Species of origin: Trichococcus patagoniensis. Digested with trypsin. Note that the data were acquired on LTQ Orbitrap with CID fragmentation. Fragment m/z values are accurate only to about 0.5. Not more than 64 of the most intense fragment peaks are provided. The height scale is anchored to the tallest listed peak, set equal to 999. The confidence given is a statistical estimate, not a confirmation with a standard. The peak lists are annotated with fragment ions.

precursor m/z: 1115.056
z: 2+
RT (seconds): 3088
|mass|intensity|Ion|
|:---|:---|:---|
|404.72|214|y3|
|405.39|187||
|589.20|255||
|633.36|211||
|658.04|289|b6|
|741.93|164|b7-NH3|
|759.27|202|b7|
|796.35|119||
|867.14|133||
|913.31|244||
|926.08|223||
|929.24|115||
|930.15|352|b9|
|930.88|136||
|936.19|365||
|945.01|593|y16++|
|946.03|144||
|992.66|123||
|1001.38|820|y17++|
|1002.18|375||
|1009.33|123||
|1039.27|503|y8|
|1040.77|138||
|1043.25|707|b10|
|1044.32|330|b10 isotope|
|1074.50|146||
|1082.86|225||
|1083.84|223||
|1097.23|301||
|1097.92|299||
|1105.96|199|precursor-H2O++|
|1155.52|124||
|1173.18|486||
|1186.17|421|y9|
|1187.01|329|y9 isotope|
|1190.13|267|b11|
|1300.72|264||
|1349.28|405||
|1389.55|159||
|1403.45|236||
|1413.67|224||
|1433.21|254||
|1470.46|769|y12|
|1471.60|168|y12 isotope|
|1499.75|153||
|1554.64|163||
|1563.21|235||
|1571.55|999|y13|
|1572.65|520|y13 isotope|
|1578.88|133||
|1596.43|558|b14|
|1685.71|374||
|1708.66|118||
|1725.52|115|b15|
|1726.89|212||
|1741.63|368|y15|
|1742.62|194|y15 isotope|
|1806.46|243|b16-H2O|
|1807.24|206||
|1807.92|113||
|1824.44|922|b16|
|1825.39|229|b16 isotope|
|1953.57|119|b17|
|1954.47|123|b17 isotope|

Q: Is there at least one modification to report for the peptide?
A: Yes. Present: oxidation on M4.

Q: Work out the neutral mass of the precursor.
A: 2228.097 Da = 2 × (m/z − 1.00728).

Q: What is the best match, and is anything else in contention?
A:
* NILM[+15.9949]GITGNIFNEYEVETR (99%)

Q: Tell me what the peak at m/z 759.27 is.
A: m/z 759.27 is b7: the first 7 residues (NILMGIT), charge 1+.

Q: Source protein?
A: Homoserine dehydrogenase (C8U37_10196, A0A2T5IR10), residues 322 to 340.

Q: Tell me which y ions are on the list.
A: y3, y8, y9, y12, y13, y15, y16 and y17.